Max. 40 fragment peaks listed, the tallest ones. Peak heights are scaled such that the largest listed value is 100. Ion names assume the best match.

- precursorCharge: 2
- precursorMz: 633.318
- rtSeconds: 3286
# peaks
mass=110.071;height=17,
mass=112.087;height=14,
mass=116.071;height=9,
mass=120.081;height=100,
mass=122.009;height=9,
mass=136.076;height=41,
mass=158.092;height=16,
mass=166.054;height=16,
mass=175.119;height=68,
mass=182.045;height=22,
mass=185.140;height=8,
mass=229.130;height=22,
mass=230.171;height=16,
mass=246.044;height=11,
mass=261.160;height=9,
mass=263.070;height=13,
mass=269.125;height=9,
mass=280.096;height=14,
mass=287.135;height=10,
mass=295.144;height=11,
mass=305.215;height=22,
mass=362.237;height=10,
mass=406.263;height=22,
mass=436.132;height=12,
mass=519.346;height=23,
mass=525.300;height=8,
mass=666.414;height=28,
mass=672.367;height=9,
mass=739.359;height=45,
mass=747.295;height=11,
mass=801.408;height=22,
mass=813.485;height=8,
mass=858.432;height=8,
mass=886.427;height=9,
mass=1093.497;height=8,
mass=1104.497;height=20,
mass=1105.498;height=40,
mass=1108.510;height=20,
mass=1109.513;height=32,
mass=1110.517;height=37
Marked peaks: 175.119 -> y1 +R | 747.295 -> y5 | 406.263 -> b1 +[TMTpro]-T | 519.346 -> b2 +I | 666.414 -> b3 +F | 813.485 -> b4 +F | 158.092 -> y1-NH3 | 287.135 -> y2-NH3 | 436.132 -> y3-NH3 | 112.087 -> imm. R-NH3 | 120.081 -> imm. F | 305.215 -> whole tag
Match: [TMTpro]-TIFFC[Methylthio]ER (0.99)
PTMs: a TMTpro tag on the N-terminus and methylthio (MMTS) blocking on C5
Molecular formula: C51[13C]7H89N11[15N]2O14S2
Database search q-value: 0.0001
Observed mass: 1264.621 Da

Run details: The sample derives from Homo sapiens. Sample conditions: strain: LNCaP; material: nuclear lysate. Proteins were subjected to digestion with trypsin. Acquisition details: instrument Orbitrap Exploris 480, fragmentation HCD.